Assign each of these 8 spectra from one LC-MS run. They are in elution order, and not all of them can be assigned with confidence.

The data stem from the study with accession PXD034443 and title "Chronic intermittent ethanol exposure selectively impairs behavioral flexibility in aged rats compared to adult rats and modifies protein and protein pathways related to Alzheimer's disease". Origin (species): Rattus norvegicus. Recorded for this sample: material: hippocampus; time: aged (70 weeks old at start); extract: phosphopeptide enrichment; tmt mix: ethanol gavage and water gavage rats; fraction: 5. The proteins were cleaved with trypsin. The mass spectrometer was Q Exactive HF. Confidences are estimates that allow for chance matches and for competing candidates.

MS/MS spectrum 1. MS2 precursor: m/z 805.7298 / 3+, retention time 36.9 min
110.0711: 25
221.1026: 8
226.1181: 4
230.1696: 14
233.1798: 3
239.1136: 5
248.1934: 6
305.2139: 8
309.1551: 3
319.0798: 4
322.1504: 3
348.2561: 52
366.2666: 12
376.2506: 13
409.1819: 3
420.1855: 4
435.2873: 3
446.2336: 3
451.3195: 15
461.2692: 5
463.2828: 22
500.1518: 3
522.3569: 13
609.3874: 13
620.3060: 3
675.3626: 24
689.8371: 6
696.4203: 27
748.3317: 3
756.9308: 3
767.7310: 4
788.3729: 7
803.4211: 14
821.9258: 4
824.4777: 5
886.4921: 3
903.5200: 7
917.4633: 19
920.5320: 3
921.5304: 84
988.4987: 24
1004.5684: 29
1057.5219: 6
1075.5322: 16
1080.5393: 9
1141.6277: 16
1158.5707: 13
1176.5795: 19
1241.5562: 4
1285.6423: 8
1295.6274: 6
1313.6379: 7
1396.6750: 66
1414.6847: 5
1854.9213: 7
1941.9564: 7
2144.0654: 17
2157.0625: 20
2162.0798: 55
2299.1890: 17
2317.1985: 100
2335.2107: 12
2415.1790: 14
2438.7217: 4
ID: (+304.21)-ASPDQNASTHT(+79.97)PQSSAK(+304.21) [99%]
Neutral mass: 2414.168 Da | Order taken from the database: P3-D4
Annotation: 451.3195 (y(1) +K(+304.21)), 522.3569 (y(2) +A), 609.3874 (y(3) +S), 696.4203 (y(4) +S), 824.4777 (y(5) +Q), 921.5304 (y(6) +P), 461.2692 (y(6) 2+), 620.3060 (y(8) 2+ +HT(+79.97)), 376.2506 (b(1) +(+304.21)-A), 463.2828 (b(2) +S), 675.3626 (b(4) +PD), 803.4211 (b(5) +Q), 917.4633 (b(6) +N), 988.4987 (b(7) +A), 1075.5322 (b(8) +S), 1176.5795 (b(9) +T), 1313.6379 (b(10) +H), 903.5200 (y(6)-H2O), 1004.5684 (y(7)-H3PO4), 1141.6277 (y(8)-H3PO4), 821.9258 (y(13)-H3PO4 2+), 1854.9213 (y(15)-H3PO4), 1941.9564 (y(16)-H3PO4), 1057.5219 (b(8)-H2O), 1158.5707 (b(9)-H2O), 1295.6274 (b(10)-H2O), 1396.6750 (b(11)-H3PO4), 348.2561 (a(1)), 435.2873 (a(2)), 1285.6423 (a(10)), 2415.1790 (p), 221.1026 (internal-TH-H2O), 226.1181 (internal-PQ), 239.1136 (internal-TH), 319.0798 (internal-HT(+79.97)), 110.0711 (imm. H), 305.2139 (cleaved tag)

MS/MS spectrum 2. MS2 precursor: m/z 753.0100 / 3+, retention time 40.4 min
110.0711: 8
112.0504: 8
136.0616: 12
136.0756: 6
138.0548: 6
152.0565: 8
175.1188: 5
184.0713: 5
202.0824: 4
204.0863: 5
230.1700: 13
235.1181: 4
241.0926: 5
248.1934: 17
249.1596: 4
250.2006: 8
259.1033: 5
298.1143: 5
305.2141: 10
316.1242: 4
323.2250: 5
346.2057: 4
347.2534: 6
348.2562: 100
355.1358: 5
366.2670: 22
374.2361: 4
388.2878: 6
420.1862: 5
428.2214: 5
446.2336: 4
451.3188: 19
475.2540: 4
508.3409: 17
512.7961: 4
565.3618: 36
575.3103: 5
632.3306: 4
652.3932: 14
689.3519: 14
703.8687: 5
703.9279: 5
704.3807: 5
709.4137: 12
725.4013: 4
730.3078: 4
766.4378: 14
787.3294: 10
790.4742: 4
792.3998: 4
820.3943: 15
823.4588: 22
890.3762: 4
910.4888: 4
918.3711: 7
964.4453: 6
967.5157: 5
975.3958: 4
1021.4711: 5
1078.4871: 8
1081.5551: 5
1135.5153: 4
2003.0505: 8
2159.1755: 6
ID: (+304.21)-SGGS(+79.97)GGMGSGGGGGSGGGSGGK(+304.21) [65%] or (+304.21)-S(+79.97)GGSGGMGSGGGGGSGGGSGGK(+304.21) [35%]
Same sequence; the site is what is uncertain.
Neutral mass: 2256.008 Da
Annotation, assuming the first: 451.3188 (y(1) +K(+304.21)), 508.3409 (y(2) +G), 565.3618 (y(3) +G), 652.3932 (y(4) +S), 709.4137 (y(5) +G), 766.4378 (y(6) +G), 823.4588 (y(7) +G), 910.4888 (y(8) +S), 967.5157 (y(9) +G), 1081.5551 (y(11) +GG), 730.3078 (b(5)), 787.3294 (b(6) +G), 918.3711 (b(7) +M), 975.3958 (b(8) +G), 346.2057 (y(5)-H2O 2+), 475.2540 (y(9)-H2O 2+), 575.3103 (b(4)-H3PO4), 632.3306 (b(5)-H3PO4), 689.3519 (b(6)-H3PO4), 820.3943 (b(7)-H3PO4), 964.4453 (b(9)-H3PO4), 1021.4711 (b(10)-H3PO4), 1078.4871 (b(11)-H3PO4), 1135.5153 (b(12)-H3PO4), 890.3762 (a(7)), 184.0713 (internal-GSG-H2O), 202.0824 (internal-GSG), 259.1033 (internal-GSGG), 305.2141 (cleaved tag)

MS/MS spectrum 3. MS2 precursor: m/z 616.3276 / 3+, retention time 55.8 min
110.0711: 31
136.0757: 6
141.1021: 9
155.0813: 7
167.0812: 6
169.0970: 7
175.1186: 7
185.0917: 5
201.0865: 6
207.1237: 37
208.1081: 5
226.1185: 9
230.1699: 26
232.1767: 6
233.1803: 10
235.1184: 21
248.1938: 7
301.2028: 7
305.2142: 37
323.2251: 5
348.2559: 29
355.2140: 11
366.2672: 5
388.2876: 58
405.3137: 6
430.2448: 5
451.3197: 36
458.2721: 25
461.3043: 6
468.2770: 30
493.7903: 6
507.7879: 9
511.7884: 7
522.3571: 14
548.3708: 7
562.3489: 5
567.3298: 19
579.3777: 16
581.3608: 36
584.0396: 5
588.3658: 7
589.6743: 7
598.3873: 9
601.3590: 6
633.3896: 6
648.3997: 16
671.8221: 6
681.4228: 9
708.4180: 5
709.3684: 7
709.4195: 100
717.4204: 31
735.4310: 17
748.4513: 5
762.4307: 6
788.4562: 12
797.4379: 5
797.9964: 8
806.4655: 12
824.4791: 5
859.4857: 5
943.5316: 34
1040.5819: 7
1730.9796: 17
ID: (+304.21)-YLQPHASS(+79.97)GAK(+304.21) [85%] or (+304.21)-YLQPHAS(+79.97)SGAK(+304.21) [10%]
Same sequence; the site is what is uncertain.
Organism: Rattus norvegicus | Neutral mass: 1845.961 Da | Order taken from the database: S7-S8
Annotation, assuming the first: 451.3197 (y(1) +K(+304.21)), 522.3571 (y(2) +A), 579.3777 (y(3) +G), 468.2770 (b(1) +(+304.21)-Y), 581.3608 (b(2) +L), 709.4195 (b(3) +Q), 806.4655 (b(4) +P), 943.5316 (b(5) +H), 507.7879 (b(6) 2+ +A), 562.3489 (y(3)-NH3), 648.3997 (y(4)-H3PO4), 735.4310 (y(5)-H3PO4), 1040.5819 (y(8)-H3PO4), 788.4562 (b(4)-H2O), 681.4228 (a(3)), 207.1237 (internal-PH-CO), 226.1185 (internal-QP), 235.1184 (internal-PH), 110.0711 (imm. H), 136.0757 (imm. Y), 305.2142 (cleaved tag)

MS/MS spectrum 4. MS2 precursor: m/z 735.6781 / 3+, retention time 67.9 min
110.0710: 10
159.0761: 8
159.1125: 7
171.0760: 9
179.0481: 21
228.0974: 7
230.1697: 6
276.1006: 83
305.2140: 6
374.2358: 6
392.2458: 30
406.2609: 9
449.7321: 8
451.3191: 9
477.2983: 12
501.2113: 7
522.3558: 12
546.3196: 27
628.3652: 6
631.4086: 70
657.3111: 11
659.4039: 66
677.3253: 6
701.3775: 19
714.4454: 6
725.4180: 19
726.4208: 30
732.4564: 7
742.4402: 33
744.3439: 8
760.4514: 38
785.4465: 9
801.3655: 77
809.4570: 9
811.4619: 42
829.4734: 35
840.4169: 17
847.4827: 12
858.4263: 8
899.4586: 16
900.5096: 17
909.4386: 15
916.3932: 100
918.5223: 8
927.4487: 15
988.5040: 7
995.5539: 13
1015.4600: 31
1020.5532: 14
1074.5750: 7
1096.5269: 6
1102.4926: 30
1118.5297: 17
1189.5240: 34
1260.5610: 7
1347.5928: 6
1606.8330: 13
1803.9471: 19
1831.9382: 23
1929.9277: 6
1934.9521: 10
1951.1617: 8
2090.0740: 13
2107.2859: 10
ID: (+304.21)-TAS(+79.97)LTSASSVDGSRPQPC(+57.02) [99%]
Organism: Rattus norvegicus | Neutral mass: 2204.012 Da | Order taken from the database: S3-T5, P15-Q16
Annotation: 179.0481 (y(1) +C(+57.02)), 276.1006 (y(2) +P), 501.2113 (y(4) +PQ), 657.3111 (y(5) +R), 744.3439 (y(6) +S), 801.3655 (y(7) +G), 916.3932 (y(8) +D), 1015.4600 (y(9) +V), 1102.4926 (y(10) +S), 1189.5240 (y(11) +S), 1260.5610 (y(12) +A), 1347.5928 (y(13) +S), 406.2609 (b(1) +(+304.21)-T), 477.2983 (b(2) +A), 858.4263 (b(5) +S(+79.97)LT), 1929.9277 (b(16)), 546.3196 (b(3)-H3PO4), 659.4039 (b(4)-H3PO4), 760.4514 (b(5)-H3PO4), 840.4169 (b(5)-H2O), 847.4827 (b(6)-H3PO4), 927.4487 (b(6)-H2O), 918.5223 (b(7)-H3PO4), 1606.8330 (b(14)-H3PO4), 1831.9382 (b(16)-H3PO4), 159.0761 (internal-SA), 305.2140 (cleaved tag)

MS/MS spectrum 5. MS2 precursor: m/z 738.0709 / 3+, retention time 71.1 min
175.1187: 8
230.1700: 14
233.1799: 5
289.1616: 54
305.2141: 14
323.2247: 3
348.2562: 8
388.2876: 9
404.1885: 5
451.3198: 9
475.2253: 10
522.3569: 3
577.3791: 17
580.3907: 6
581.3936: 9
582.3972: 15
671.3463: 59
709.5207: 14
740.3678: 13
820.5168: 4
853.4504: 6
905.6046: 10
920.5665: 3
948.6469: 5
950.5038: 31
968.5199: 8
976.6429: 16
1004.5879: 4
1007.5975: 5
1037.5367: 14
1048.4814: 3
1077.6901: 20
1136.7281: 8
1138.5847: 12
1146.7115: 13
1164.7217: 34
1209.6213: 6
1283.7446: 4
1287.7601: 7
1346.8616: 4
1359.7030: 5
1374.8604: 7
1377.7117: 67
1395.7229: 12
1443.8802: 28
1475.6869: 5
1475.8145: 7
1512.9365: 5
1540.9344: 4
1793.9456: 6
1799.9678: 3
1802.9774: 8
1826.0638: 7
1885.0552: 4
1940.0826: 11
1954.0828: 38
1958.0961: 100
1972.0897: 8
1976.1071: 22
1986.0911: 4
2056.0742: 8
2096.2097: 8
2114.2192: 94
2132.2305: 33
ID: (+304.21)-K(+304.21)PAATSPLS(+79.97)PVAN(+0.98)GGR [90%]
Organism: Rattus norvegicus | Neutral mass: 2211.191 Da | Order taken from the database: P2-A3, P7-L8, P10-V11
Annotation: 175.1187 (y(1) +R), 289.1616 (y(3) +GG), 404.1885 (y(4) +N(+0.98)), 475.2253 (y(5) +A), 671.3463 (y(7) +PV), 1048.4814 (y(10) +PLS(+79.97)), 1475.6869 (y(15)), 905.6046 (b(3) +(+304.21)-K(+304.21)PA), 976.6429 (b(4) +A), 1077.6901 (b(5) +T), 1164.7217 (b(6) +S), 1374.8604 (b(8) +PL), 740.3678 (y(8)-H3PO4), 853.4504 (y(9)-H3PO4), 950.5038 (y(10)-H3PO4), 1037.5367 (y(11)-H3PO4), 1138.5847 (y(12)-H3PO4), 1209.6213 (y(13)-H3PO4), 1377.7117 (y(15)-H3PO4), 1146.7115 (b(6)-H2O), 1443.8802 (b(9)-H3PO4), 1540.9344 (b(10)-H3PO4), 1826.0638 (b(13)-H3PO4), 709.5207 (a(1)), 948.6469 (a(4)), 1136.7281 (a(6)), 1346.8616 (a(8)), 305.2141 (cleaved tag)

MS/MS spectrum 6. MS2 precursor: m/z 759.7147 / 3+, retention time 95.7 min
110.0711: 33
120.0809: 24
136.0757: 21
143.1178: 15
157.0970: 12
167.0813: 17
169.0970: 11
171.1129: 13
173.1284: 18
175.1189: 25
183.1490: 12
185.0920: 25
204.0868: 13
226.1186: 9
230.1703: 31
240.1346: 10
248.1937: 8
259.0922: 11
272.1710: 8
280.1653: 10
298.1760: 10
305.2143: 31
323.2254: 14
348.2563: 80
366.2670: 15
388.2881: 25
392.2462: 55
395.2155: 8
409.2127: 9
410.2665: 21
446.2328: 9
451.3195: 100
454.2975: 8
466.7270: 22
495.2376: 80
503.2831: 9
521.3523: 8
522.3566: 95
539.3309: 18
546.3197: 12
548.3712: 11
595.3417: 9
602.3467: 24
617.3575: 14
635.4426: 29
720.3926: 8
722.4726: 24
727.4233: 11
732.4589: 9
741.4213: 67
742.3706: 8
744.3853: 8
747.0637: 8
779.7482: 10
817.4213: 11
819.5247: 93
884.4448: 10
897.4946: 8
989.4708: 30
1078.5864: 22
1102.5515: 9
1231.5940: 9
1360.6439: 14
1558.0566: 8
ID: (+304.21)-SPGAS(+79.97)MN(+0.98)GLEEPSIAK(+304.21) [90%]
Organism: Rattus norvegicus | Neutral mass: 2276.122 Da | Order taken from the database: P2-G3, S5-E11
Annotation: 451.3195 (y(1) +K(+304.21)), 522.3566 (y(2) +A), 635.4426 (y(3) +I), 722.4726 (y(4) +S), 819.5247 (y(5) +P), 410.2665 (y(5) 2+), 392.2462 (b(1) +(+304.21)-S), 546.3197 (b(3) +PG), 617.3575 (b(4) +A), 817.4213 (b(6)-H3PO4), 989.4708 (b(8)-H3PO4), 1102.5515 (b(9)-H3PO4), 1231.5940 (b(10)-H3PO4), 1360.6439 (b(11)-H3PO4), 226.1186 (internal-PGA), 280.1653 (internal-PSI-H2O), 298.1760 (internal-PSI), 305.2143 (cleaved tag)

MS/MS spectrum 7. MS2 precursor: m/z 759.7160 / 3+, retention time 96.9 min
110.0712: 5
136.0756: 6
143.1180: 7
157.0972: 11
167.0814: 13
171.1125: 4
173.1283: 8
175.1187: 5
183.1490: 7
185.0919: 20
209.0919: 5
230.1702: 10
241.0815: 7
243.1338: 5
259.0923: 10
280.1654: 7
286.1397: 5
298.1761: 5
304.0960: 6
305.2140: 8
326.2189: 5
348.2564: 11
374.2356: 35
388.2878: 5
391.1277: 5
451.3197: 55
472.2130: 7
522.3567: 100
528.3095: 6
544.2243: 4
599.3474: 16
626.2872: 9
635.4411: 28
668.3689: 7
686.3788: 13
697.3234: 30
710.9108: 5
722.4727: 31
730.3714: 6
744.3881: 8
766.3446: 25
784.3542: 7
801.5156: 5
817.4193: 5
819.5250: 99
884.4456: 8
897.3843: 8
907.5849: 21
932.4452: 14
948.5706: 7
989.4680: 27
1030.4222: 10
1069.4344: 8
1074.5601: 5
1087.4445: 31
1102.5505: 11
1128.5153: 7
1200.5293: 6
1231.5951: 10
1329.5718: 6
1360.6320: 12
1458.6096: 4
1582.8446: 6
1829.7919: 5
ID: (+304.21)-S(+79.97)PGASMN(+0.98)GLEEPSIAK(+304.21) [90%]
Organism: Rattus norvegicus | Neutral mass: 2276.126 Da | Order taken from the database: P2-G3, M6-N7
Annotation: 451.3197 (y(1) +K(+304.21)), 522.3567 (y(2) +A), 635.4411 (y(3) +I), 722.4727 (y(4) +S), 819.5250 (y(5) +P), 948.5706 (y(6) +E), 472.2130 (b(1) +(+304.21)-S(+79.97)), 626.2872 (b(3) +PG), 697.3234 (b(4) +A), 784.3542 (b(5) +S), 1030.4222 (b(7) +MN(+0.98)), 1087.4445 (b(8) +G), 1200.5293 (b(9) +L), 1329.5718 (b(10) +E), 1458.6096 (b(11) +E), 801.5156 (y(5)-H2O), 528.3095 (b(3)-H3PO4), 599.3474 (b(4)-H3PO4), 686.3788 (b(5)-H3PO4), 766.3446 (b(5)-H2O), 817.4193 (b(6)-H3PO4), 897.3843 (b(6)-H2O), 932.4452 (b(7)-H3PO4), 989.4680 (b(8)-H3PO4), 1069.4344 (b(8)-H2O), 1102.5505 (b(9)-H3PO4), 1231.5951 (b(10)-H3PO4), 1360.6320 (b(11)-H3PO4), 143.1180 (internal-GL-CO), 157.0972 (internal-PS-CO), 167.0814 (internal-PS-H2O), 171.1125 (internal-GL), 185.0919 (internal-PS), 241.0815 (internal-EE-H2O), 243.1338 (internal-LE), 259.0923 (internal-EE), 280.1654 (internal-PSI-H2O), 286.1397 (internal-N(+0.98)GL), 298.1761 (internal-PSI), 304.0960 (internal-MN(+0.98)G), 391.1277 (internal-SMN(+0.98)G), 305.2140 (cleaved tag)

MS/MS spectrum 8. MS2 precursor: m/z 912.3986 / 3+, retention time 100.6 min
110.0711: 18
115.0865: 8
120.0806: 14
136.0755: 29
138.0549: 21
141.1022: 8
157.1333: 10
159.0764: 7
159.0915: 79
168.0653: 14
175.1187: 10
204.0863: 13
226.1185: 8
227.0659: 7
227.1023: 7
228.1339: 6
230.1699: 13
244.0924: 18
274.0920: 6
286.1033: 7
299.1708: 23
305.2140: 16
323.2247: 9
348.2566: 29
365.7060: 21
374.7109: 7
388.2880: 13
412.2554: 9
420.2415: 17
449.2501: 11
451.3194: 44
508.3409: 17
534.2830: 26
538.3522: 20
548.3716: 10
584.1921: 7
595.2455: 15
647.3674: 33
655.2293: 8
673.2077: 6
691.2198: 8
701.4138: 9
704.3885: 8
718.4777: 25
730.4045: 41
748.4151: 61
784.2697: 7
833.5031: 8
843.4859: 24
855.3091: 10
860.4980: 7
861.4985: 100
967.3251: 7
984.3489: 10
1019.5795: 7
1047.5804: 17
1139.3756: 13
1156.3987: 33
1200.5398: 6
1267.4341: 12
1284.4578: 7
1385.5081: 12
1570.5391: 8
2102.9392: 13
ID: (+304.21)-DNLTLWTSDTQGDEAEAGEGGEN with a sodium ion in place of a proton (+21.982 Da); the site is not settled [90%]
Organism: Rattus norvegicus | Neutral mass: 2734.174 Da
Annotation: 584.1921 (y(6)), 655.2293 (y(7) +A), 784.2697 (y(8) +E), 855.3091 (y(9) +A), 984.3489 (y(10) +E), 1156.3987 (y(12) +GD), 1284.4578 (y(13) +Q), 1385.5081 (y(14) +T), 420.2415 (b(1) +(+304.21)-D), 534.2830 (b(2) +N), 647.3674 (b(3) +L), 748.4151 (b(4) +T), 861.4985 (b(5) +L), 1047.5804 (b(6) +W), 244.0924 (y(2)-H2O), 967.3251 (y(10)-NH3), 1139.3756 (y(12)-NH3), 1267.4341 (y(13)-NH3), 1570.5391 (y(16)-NH3), 730.4045 (b(4)-H2O), 843.4859 (b(5)-H2O), 833.5031 (a(5)), 1019.5795 (a(6)), 228.1339 (internal-NL), 159.0915 (imm. W), 305.2140 (cleaved tag)